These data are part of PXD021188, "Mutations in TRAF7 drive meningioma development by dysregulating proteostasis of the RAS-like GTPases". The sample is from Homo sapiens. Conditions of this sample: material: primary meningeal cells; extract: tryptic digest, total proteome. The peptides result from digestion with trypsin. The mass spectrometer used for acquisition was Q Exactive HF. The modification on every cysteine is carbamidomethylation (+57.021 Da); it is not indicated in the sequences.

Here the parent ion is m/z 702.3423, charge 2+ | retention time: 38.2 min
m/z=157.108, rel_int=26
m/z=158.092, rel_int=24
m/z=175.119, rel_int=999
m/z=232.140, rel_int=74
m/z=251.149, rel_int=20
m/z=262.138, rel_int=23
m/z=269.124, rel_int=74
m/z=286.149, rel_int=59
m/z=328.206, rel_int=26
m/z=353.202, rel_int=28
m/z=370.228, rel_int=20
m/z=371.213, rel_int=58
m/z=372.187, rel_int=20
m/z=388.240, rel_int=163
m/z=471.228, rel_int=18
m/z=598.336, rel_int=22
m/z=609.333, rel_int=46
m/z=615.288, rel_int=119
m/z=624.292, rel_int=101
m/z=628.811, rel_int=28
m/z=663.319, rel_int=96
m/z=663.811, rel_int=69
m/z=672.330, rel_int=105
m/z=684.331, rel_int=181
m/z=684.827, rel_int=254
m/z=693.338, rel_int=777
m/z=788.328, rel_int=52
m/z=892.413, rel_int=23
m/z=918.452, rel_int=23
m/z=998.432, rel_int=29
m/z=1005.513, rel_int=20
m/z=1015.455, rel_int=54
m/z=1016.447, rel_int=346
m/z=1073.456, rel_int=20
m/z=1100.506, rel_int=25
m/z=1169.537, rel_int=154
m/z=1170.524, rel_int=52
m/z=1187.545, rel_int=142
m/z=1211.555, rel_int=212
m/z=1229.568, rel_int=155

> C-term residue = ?
Arginine (R).

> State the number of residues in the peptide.
Length: 12 residues.

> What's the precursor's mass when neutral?
1402.670 Da; that is (m/z − 1.00728) times 2.

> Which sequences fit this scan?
{"ERANGMELDGRR": "99%"}

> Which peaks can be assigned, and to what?
175.119: y1
388.240: y3
286.149: b2
471.228: b4
788.328: b7
1016.447: b9
1073.456: b10
1229.568: b11
615.288: b11^2+
157.108: y1-H2O
158.092: y1-NH3
370.228: y3-H2O
371.213: y3-NH3
598.336: y5-H2O
1100.506: y10-H2O
628.811: y11-H2O^2+
269.124: b2-NH3
998.432: b9-H2O
1211.555: b11-H2O
693.338: p-H2O^2+

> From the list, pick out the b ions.
b2, b4, b7, b9, b10 and b11.